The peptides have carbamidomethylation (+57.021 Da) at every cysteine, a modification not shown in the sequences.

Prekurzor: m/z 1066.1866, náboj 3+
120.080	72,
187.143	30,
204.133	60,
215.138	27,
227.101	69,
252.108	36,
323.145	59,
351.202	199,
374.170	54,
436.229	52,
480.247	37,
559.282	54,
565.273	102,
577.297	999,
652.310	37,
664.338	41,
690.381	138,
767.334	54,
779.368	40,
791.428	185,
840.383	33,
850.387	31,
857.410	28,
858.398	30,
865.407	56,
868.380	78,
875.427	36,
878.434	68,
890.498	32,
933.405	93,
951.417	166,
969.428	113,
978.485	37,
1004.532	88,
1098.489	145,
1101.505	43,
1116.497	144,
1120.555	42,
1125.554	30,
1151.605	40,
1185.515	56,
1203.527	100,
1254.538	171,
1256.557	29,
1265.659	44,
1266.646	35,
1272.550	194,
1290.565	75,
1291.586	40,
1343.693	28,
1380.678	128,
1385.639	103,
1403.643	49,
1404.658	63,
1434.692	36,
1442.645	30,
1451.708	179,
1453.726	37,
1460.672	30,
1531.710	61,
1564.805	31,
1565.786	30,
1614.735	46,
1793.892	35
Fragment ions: 120.080 [imm. F], 187.143 [internal TI-CO], 204.133 [y2], 215.138 [internal TI], 227.101 [internal PE], 252.108 [b3], 323.145 [b4], 351.202 [y3], 374.170 [internal PEF], 436.229 [b5], 480.247 [y4], 559.282 [y5-H2O], 565.273 [b6], 577.297 [y5], 652.310 [b7], 690.381 [y6], 767.334 [b8], 791.428 [y7], 840.383 [a9], 868.380 [b9], 890.498 [y8], 951.417 [b10-H2O], 969.428 [b10], 1004.532 [y9], 1098.489 [b11-H2O], 1116.497 [b11], 1151.605 [y10], 1185.515 [b12-H2O], 1203.527 [b12], 1265.659 [y11], 1272.550 [b13-H2O], 1290.565 [b13], 1380.678 [y12], 1385.639 [b14-H2O], 1403.643 [b14], 1404.658 [b14 13C], 1434.692 [y13-NH3], 1442.645 [b15-H2O], 1451.708 [y13], 1460.672 [b15], 1531.710 [b16], 1564.805 [y14], 1614.735 [b17-H2O], 1793.892 [y17]
Peptide call: GGHALESDTTFSSIGATIADNFNVTLPEFGK, probability 0.99
Mods: none | Theoretical neutral mass: 3195.5360 Da | Intensity explained: 82% | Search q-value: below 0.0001 | From protein: Phosphopentomutase (deoB, P63925) | Precursor neutral mass: 3195.538 Da

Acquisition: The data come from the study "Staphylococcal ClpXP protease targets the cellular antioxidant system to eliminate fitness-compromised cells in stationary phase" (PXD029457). This one is from Staphylococcus aureus. Proteins were cut into peptides with trypsin. Data were collected on Orbitrap Fusion Lumos.